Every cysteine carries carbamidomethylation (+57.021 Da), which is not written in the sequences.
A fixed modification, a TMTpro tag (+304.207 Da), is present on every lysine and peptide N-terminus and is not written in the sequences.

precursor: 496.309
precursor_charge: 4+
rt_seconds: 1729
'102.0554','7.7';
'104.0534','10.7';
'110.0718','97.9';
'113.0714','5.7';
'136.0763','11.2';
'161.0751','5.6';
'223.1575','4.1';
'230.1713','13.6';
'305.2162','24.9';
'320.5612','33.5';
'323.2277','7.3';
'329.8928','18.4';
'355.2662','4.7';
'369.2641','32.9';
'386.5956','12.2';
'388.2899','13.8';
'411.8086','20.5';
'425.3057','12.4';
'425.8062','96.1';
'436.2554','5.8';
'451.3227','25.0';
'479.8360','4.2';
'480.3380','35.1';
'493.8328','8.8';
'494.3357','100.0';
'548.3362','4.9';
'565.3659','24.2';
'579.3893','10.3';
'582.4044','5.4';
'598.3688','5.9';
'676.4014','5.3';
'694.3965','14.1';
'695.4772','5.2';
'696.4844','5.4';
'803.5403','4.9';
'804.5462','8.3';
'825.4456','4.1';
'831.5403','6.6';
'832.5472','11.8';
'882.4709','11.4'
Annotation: imm(E) (102.0554), imm(M) (104.0534), imm(H) (110.0718), tag ion (305.2162), b3+++ (329.8928), b1++ (369.2641), b5+++ (386.5956), b2++ (425.8062), y1+ (451.3227), b3++ (494.3357), y2-NH3+ (548.3362), y2+ (565.3659), b5++ (579.3893), y3-H2O+ (676.4014), y4+ (825.4456), y5+ (882.4709)
Sequences that fit: {"KLHIGMENK": "confident, 99%"}
PTMs: only the fixed ones | Monoisotopic mass: 1981.1964 Da | Bonds covered: 7 of 8 | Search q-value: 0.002 | Protein: Unconventional myosin-Va (Myo5a, Q99104) | Taxon: Mus musculus | Precursor neutral mass: 1981.207 Da | Order not fixed by the main ion series: M6-E7

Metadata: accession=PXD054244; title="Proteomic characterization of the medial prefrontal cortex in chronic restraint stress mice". The sample analysed here came from Mus musculus. The sample: material: medial prefrontal cortex. The proteins had been digested by trypsin. The measurements were made on Orbitrap Fusion Lumos.